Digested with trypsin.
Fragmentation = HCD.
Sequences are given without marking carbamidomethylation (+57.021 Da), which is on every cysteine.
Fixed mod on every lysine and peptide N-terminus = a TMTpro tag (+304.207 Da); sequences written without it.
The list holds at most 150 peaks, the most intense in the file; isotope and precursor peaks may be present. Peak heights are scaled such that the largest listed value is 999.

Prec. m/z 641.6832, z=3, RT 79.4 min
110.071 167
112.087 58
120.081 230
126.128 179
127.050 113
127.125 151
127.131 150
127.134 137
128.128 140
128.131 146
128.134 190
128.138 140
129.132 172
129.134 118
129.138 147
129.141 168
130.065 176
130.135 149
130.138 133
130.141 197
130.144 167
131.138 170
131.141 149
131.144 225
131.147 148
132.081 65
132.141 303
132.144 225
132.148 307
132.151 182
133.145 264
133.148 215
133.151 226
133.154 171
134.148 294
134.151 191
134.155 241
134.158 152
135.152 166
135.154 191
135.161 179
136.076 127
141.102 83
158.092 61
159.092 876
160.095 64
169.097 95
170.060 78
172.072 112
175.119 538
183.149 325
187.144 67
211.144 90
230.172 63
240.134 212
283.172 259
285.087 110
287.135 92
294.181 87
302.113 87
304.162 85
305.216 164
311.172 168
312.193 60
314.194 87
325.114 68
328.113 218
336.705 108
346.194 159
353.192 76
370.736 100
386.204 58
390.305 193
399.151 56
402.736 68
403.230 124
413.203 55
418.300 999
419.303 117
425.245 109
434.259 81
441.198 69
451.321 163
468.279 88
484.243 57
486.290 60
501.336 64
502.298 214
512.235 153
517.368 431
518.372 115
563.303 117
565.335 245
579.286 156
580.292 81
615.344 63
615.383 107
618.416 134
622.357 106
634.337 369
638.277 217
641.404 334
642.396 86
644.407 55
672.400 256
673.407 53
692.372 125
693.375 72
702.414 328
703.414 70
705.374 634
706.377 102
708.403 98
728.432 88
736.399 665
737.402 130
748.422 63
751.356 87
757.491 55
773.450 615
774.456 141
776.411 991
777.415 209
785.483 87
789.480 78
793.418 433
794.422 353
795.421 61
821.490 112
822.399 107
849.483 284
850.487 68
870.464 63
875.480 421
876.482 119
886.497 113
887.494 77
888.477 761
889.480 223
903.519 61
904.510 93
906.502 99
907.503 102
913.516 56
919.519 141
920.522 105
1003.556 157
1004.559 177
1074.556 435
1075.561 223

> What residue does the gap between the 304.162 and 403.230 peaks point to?
Gap of 99.068 observed, consistent with residue mass 99.068 for valine (V).

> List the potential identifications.
IM[Oxidation]GNIWDASLVVER
P(correct): 0.99

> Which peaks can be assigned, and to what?
| m/z | ion |
|---|---|
| 418.300 | b1 |
| 159.092 | imm(W) |
| 888.477 | y8 |
| 736.399 | b4 |
| 773.450 | y7 |
| 175.119 | y1 |
| 1074.556 | y9 |
| 702.414 | y6 |
| 132.148 | tag reporter |
| 132.141 | tag reporter |
| 134.148 | tag reporter |
| 849.483 | b5 |
| 133.145 | tag reporter |
| 672.400 | b4-CH4SO |
| 565.335 | b2 |
| 134.155 | tag reporter |
| 133.151 | tag reporter |
| 131.144 | tag reporter |
| 132.144 | tag reporter |
| 1075.561 | y9 iso1 |
| 889.480 | y8 iso1 |
| 133.148 | tag reporter |
| 502.298 | y4 |
| 130.141 | tag reporter |
| 390.305 | a1 |
| 135.154 | tag reporter |
| 134.151 | tag reporter |
| 128.134 | tag reporter |
| 132.151 | tag reporter |
| 126.128 | tag reporter |
| 135.161 | tag reporter |
| 129.132 | tag reporter |
| 133.154 | tag reporter |
| 131.138 | tag reporter |
| 129.141 | tag reporter |
| 130.144 | tag reporter |
| 135.152 | tag reporter |
| 305.216 | whole tag |
| 134.158 | tag reporter |
| 127.125 | tag reporter |
| 127.131 | tag reporter |
| 130.135 | tag reporter |
| 131.141 | tag reporter |
| 131.147 | tag reporter |
| 129.138 | tag reporter |
| 128.131 | tag reporter |
| 774.456 | y7 iso1 |
| 128.128 | tag reporter |
| 128.138 | tag reporter |
| 127.134 | tag reporter |
| 130.138 | tag reporter |
| 737.402 | b4 iso1 |
| 403.230 | y3 |
| 129.134 | tag reporter |
| 419.303 | b1 iso1 |
| 821.490 | a5 |
| 615.383 | y5 |
| 622.357 | b3 |
| 708.403 | a4 |
| 287.135 | y2-NH3 |
| 785.483 | b5-CH4SO |
| 304.162 | y2 |
| 703.414 | y6 iso1 |
| 850.487 | b5 iso1 |
| 160.095 | imm(W) iso1 |
| 501.336 | b2-CH4SO |
| 870.464 | y8-H2O |
| 158.092 | y1-NH3 |
| 112.087 | imm(R-NH3) |
| 386.204 | y3-NH3 |
| 673.407 | b4-CH4SO iso1 |

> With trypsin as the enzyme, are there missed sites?
None were missed.

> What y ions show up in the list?
y1, y2, y3, y4, y5, y6, y7, y8 and y9.

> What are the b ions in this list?
b1, b2, b3, b4 and b5.

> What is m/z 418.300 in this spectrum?
The annotation at m/z 418.300 is b1, which stands for the first residue (I), charge 1+.